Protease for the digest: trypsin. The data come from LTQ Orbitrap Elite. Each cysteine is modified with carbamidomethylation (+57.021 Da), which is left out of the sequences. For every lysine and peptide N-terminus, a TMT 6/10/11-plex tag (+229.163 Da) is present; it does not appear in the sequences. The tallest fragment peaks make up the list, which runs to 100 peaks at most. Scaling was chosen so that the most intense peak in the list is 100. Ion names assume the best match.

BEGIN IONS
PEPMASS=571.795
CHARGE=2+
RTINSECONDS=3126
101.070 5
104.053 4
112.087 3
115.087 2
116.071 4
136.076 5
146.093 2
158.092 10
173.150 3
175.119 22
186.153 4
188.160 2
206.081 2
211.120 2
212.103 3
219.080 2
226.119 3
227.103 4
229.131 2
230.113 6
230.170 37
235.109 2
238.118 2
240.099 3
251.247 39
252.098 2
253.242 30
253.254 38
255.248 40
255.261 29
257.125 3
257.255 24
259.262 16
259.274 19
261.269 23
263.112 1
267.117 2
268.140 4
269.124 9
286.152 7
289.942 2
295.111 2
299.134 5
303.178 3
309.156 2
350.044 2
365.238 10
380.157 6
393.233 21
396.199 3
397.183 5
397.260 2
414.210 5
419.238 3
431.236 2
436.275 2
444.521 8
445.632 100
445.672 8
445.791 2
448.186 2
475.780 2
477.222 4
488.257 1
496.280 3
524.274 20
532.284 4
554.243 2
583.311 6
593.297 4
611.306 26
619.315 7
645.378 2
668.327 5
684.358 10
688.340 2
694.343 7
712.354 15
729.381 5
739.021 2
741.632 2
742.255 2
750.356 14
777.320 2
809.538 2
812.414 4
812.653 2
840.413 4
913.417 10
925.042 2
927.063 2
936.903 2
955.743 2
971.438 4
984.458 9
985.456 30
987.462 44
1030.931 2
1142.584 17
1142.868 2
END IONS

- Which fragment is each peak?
  m/z 101.07: imm Q
m/z 104.05: imm M
m/z 112.09: imm R-NH3
m/z 136.08: imm Y
m/z 158.09: y(1)-NH3+
m/z 175.12: y(1)+
m/z 230.17: tag ion
m/z 286.15: y(2)-NH3+
m/z 303.18: y(2)+
m/z 365.24: a(1)+
m/z 393.23: b(1)+
m/z 414.21: y(3)-NH3+
m/z 431.24: y(3)+
m/z 448.19: int(MSTQ)
m/z 496.28: a(2)+
m/z 524.27: b(2)+
m/z 532.28: y(4)+
m/z 583.31: a(3)+
m/z 593.30: b(3)-H2O+
m/z 611.31: b(3)+
m/z 619.32: y(5)+
m/z 684.36: a(4)+
m/z 694.34: b(4)-H2O+
m/z 712.35: b(4)+
m/z 750.36: y(6)+
m/z 812.41: a(5)+
m/z 840.41: b(5)+
m/z 1142.58: p+

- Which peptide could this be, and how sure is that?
  * YMSTQQR 85%

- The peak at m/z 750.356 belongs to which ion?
  m/z 750.356: y(6)+, the last 6 residues (MSTQQR), charge 1+.

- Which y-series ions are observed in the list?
  y1, y2, y3, y4, y5 and y6.

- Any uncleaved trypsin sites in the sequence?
  Missed cleavages: none.

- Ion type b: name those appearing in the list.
  b1, b2, b3, b4 and b5.